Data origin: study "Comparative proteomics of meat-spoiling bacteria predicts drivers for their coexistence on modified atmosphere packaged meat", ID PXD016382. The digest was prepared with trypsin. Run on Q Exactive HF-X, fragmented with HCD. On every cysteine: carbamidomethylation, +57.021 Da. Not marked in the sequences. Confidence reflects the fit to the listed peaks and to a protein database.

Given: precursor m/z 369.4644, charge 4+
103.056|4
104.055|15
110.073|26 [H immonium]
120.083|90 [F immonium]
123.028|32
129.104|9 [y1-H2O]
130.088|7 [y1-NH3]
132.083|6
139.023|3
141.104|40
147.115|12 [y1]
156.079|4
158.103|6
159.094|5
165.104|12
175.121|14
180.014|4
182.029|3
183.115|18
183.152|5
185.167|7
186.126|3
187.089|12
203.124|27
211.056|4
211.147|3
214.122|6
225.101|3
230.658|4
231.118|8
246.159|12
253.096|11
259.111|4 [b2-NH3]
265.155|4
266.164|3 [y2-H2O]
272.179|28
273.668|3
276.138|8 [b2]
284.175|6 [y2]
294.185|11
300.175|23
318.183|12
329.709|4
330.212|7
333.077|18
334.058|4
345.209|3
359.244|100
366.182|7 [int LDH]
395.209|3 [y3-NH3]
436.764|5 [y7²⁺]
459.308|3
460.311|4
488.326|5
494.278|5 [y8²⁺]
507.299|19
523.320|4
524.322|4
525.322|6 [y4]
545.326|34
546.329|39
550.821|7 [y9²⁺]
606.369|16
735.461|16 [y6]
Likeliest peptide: FQVLDHPLIQHK
How sure: high, 99%
Competing matches: n/a
Calculated mass: 1473.8092 Da
Matched intensity: 26%
Observed mass: 1473.828 Da
Order not shown by the fragments: F1-Q2, P7-L8, I9-Q10